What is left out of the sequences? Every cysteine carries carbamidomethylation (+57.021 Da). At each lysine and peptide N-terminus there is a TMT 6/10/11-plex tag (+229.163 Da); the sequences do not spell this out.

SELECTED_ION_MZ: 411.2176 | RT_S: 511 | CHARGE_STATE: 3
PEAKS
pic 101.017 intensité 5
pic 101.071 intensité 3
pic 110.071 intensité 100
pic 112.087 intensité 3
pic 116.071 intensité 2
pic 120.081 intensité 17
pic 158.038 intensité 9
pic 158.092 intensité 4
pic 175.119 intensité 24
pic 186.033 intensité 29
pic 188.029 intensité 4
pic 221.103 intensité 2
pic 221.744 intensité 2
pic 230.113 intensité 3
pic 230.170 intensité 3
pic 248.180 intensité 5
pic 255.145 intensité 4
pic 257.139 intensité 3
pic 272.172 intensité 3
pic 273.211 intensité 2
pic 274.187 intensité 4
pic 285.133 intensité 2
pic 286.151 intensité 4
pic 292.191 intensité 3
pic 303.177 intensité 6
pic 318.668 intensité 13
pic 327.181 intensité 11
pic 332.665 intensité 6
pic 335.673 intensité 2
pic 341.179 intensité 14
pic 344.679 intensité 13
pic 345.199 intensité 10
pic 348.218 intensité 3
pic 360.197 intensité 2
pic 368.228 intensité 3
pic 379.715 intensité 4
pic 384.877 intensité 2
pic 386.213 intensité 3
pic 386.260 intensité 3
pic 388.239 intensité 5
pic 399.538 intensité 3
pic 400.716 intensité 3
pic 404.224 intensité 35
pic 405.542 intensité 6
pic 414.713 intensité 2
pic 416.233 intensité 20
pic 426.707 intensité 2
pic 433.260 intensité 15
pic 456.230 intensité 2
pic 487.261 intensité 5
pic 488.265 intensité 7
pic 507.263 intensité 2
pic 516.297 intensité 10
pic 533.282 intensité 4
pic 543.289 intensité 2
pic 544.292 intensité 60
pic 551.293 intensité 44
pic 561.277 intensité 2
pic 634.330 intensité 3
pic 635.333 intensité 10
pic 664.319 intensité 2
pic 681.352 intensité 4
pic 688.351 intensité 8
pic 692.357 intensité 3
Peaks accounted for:
175.119,y1 +R
303.177,y2 +Q
404.224,y3 +T
551.293,y4 +F
688.351,y5 +H
344.679,y5(2+)
345.199,b1 +D
416.233,b2 +A
544.292,b3 +Q
681.352,b4 +H
341.179,b4(2+)
414.713,b5(2+) +F
158.092,y1-NH3
286.151,y2-NH3
386.213,y3-H2O
533.282,y4-H2O
335.673,y5-H2O(2+)
664.319,b4-NH3
332.665,b4-NH3(2+)
456.230,b6-H2O(2+)
388.239,a2
516.297,a3
405.542,prec-NH3(3+)
230.113,internal TQ
257.139,internal HF-CO
285.133,internal HF
101.071,immonium Q
110.071,immonium H
112.087,immonium R-NH3
120.081,immonium F
230.170,tag ion
ID: DAQHFTQR 99%
Formula: C50[13C]4H83N16[15N]O16 | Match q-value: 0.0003 | Neutral mass: 1230.631 Da | Order taken from the database: none

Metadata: This sample is of Oceanidesulfovibrio marinus origin. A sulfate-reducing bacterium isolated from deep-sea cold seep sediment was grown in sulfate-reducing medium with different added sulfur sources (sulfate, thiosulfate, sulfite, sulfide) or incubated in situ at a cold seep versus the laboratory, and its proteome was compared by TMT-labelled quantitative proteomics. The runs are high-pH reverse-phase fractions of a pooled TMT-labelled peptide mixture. Recorded for this sample: run type: fraction series; strain: CS1; material: cells. The protease used was trypsin. Mass spectrometer: Q Exactive Plus. Fragmentation method: HCD.